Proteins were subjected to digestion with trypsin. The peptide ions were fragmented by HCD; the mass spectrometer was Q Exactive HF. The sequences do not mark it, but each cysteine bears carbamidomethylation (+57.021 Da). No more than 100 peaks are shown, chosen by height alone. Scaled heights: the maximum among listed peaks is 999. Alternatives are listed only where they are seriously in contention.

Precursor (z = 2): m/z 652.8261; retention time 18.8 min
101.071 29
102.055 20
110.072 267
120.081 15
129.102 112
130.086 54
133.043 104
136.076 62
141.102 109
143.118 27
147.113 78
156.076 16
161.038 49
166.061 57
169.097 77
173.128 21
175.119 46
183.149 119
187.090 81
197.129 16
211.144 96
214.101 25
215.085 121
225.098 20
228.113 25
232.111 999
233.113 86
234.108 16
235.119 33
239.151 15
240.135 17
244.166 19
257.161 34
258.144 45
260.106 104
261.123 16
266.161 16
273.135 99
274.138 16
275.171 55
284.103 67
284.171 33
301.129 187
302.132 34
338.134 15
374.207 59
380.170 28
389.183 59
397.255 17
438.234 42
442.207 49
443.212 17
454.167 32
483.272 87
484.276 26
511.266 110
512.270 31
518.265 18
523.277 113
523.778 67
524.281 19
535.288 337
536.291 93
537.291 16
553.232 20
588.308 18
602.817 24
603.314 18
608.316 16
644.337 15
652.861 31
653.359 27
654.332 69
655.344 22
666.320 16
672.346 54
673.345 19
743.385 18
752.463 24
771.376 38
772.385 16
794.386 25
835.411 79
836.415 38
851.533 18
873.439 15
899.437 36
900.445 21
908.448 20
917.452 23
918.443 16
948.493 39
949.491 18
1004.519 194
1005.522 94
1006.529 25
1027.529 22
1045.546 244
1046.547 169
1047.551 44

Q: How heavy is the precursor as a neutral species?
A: The value is 1303.638 Da, the product of (m/z − 1.00728) and 2.

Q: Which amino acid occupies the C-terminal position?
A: Lysine, written K.

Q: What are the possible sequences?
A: CVPLYHPYQK
Confidence: almost certain, 99%

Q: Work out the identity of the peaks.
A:
* 101.07 = Imm-Q
* 110.07 = Imm-H
* 129.10 = y1-H2O
* 130.09 = y1-NH3
* 133.04 = a1
* 136.08 = Imm-Y
* 147.11 = y1
* 183.15 = int PL-CO
* 197.13 = int VP
* 211.14 = int PL
* 232.11 = a2
* 233.11 = a2 iso1
* 235.12 = int HP
* 257.16 = y2-H2O
* 258.14 = y2-NH3
* 260.11 = b2
* 261.12 = int PY
* 273.14 = int YH-CO
* 274.14 = int YH-CO iso1
* 275.17 = y2
* 301.13 = int YH
* 302.13 = int YH iso1
* 374.21 = int PLY
* 389.18 = int PYQ
* 438.23 = y3
* 511.27 = int PLYH
* 512.27 = int PLYH iso1
* 518.27 = y4-NH3
* 523.28 = y8^2+
* 523.78 = y8^2+ iso1
* 524.28 = y8^2+ iso2
* 535.29 = y4
* 536.29 = y4 iso1
* 537.29 = y4 iso2
* 608.32 = int PLYHP
* 672.35 = y5
* 673.35 = y5 iso1
* 835.41 = y6
* 836.42 = y6 iso1
* 948.49 = y7
* 949.49 = y7 iso1
* 1045.55 = y8
* 1046.55 = y8 iso1
* 1047.55 = y8 iso2

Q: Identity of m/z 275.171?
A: m/z 275.171 is due to y2, that is, the last 2 residues (QK), charge 1+.

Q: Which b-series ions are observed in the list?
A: b2.

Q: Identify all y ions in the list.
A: y1, y2, y3, y4, y5, y6, y7 and y8.